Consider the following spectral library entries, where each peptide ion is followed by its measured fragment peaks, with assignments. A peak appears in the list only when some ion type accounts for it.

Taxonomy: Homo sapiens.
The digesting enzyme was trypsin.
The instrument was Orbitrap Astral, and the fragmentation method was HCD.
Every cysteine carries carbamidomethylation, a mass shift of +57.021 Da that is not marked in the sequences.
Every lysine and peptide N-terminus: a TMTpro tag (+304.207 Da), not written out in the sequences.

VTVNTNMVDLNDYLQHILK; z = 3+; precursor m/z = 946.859
110.0713/33 (H immonium)
229.1171/15 (int(DL))
251.1491/22 (int(HI))
305.2125/25 (tag ion)
376.2847/31 (a1)
379.2094/12 (int(LQH))
404.2809/46 (b1)
451.3199/62 (y1)
487.3247/12 (b2-H2O)
505.3288/32 (b2)
564.4028/100 (y2)
604.3942/51 (b3)
677.4890/56 (y3)
718.4347/13 (b4)
814.5521/26 (y4)
819.4872/19 (b5)
933.5414/32 (b6)
1163.6443/14 (b8)
1278.6748/17 (b9)
1620.8354/15 (b12)
Est. probability: 99%

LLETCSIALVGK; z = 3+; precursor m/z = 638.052
157.1330/5 (int(IA-CO))
185.1277/5 (int(IA))
201.1223/6 (int(SI))
272.1593/5 (int(SIA))
305.2127/7 (tag ion)
418.2993/12 (b1)
451.3197/18 (y1)
508.3415/100 (y2)
531.3815/17 (b2)
607.4113/42 (y3)
660.4256/44 (b3)
720.4933/13 (y4)
743.4583/7 (b4-H2O)
761.4680/18 (b4)
791.5318/12 (y5)
921.4990/13 (b5)
990.5219/42 (b6-H2O)
1008.5327/24 (b6)
1192.6578/10 (b8)
Est. probability: 99%

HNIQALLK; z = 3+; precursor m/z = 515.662
221.6410/20 (b1++)
278.6613/100 (b2++)
305.2141/14 (tag ion)
335.2049/12 (b3++)
399.2336/30 (b4++)
434.7517/54 (b5++)
442.2742/30 (b1)
451.3231/40 (y1)
528.3196/12 (a2)
556.3147/15 (b2)
564.4064/44 (y2)
641.4043/13 (a3)
669.4056/12 (b3)
677.4859/25 (y3)
748.5228/41 (y4)
859.5649/12 (y5-NH3)
Est. probability: 99%